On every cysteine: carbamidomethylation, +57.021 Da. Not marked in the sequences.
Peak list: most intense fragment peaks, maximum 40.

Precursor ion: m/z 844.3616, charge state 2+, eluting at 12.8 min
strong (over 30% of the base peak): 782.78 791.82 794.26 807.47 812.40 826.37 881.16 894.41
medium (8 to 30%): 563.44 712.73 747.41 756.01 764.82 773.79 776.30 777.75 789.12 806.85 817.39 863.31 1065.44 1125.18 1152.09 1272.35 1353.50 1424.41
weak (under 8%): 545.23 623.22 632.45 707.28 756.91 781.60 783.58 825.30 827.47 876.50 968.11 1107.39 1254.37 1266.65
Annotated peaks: [(545.23, "b5-H2O"), (623.22, "y7"), (707.28, "b7"), (776.30, "b8-H2O"), (789.12, "y9-H2O"), (794.26, "b8"), (807.47, "y9"), (863.31, "b9-H2O"), (881.16, "b9"), (894.41, "y10"), (1065.44, "b11"), (1107.39, "y13-H2O"), (1125.18, "y13"), (1254.37, "y14-H2O"), (1272.35, "y14"), (1353.50, "b14"), (1424.41, "b15")]
What it could be:
* NTSLM[Oxidation]SGSSPSSNSASAS (confident)
Modified residues: oxidation on M5
Elemental formula: C63H106N20O32S
Calculated mass: 1686.7003 Da
Matched intensity: 44%
Bonds covered: 8 of 17
Protein: Outer membrane efflux protein (CLNEO_01580, A0A136WHP3)
Species: Anaerotignum neopropionicum
Residues whose order the peaks leave open: N1-L4, S6-G7, P10-S11, S12-S14, S16-S18

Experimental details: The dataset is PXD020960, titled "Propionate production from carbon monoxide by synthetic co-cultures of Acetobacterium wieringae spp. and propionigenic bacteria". The study's record names Acetobacterium wieringae and Anaerotignum neopropionicum DSM 3847. The peptides come from proteins digested with trypsin. Instrument and fragmentation method: LTQ Orbitrap, CID. Fragments were measured at unit resolution, so match them within 0.5 m/z.